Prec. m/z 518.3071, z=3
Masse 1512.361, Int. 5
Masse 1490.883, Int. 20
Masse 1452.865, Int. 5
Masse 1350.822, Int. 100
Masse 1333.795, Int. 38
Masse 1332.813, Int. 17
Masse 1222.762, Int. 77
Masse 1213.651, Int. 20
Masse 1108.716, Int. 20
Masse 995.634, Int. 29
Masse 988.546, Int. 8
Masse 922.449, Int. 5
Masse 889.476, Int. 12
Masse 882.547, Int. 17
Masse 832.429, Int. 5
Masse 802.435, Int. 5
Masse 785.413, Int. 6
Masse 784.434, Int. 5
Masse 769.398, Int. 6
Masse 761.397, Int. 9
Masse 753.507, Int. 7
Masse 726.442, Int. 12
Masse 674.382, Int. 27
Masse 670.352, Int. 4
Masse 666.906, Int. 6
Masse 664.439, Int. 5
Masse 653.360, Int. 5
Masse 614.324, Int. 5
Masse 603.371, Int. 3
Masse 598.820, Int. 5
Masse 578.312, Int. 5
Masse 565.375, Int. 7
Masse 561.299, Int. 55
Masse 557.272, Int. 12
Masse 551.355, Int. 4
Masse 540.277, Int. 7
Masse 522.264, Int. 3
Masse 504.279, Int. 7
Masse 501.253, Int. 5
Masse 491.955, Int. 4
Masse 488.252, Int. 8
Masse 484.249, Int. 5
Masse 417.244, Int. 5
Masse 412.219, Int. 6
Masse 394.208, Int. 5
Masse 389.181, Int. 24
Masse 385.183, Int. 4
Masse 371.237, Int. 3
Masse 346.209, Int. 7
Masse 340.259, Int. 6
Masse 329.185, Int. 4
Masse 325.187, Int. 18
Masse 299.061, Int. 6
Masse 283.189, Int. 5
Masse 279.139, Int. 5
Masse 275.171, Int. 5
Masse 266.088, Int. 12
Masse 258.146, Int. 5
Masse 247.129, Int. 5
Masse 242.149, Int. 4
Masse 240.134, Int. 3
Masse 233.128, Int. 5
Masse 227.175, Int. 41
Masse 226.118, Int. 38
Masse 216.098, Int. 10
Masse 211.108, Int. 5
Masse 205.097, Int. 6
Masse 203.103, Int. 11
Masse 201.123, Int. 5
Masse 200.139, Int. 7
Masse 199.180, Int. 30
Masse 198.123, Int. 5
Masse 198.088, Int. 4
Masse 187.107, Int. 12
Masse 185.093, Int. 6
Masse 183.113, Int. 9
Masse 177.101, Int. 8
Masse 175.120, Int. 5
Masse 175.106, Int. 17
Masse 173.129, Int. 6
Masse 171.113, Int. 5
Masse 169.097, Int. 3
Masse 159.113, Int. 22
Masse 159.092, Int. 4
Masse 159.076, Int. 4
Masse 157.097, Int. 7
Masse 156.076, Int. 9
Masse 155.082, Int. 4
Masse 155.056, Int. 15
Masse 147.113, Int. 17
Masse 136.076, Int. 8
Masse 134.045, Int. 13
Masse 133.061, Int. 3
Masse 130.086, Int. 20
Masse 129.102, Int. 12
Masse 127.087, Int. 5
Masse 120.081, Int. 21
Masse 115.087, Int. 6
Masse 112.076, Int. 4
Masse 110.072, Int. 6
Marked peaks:
y1 147.113
y2 275.171
y3 346.209
y4 417.244
y5 504.279
y6 561.299
y7 674.382
y8 802.435
y9 889.476
y10 988.546
y12 1213.651
b2 227.175
b3 340.259
b5 565.375
b6 664.439
y1-18 129.102
y1-17 130.086
y2-17 258.146
y3-17 329.185
y8-18 784.434
y8-17 785.413
y12-17^2+ 598.820
a2 199.180
internal GSA-18 198.088
internal GSA 216.098
internal PQV 325.187
internal PQVS 412.219
internal PQVSQ 540.277
internal PQVSQL 653.360
Peptide call: LLIPQVSQLGSAAQK
Reliability: 0.99
Modified residues: none
Mass error: +0.7 ppm
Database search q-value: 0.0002
Neutral mass: 1551.899 Da
Stretches of unproven order: P4-Q5

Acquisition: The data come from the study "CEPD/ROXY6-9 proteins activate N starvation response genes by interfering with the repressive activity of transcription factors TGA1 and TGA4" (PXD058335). Derived from Arabidopsis thaliana. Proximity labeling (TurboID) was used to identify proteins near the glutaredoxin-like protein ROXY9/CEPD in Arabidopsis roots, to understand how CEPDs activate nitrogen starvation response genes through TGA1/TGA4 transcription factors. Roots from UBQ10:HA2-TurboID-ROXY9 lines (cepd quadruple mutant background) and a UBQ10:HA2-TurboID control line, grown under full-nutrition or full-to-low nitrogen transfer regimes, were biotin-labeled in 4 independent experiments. Proteins were subjected to digestion with trypsin. Data were collected on Q Exactive HF. Fragment m/z values are singly charged equivalents where a charge could be assigned, and as recorded otherwise.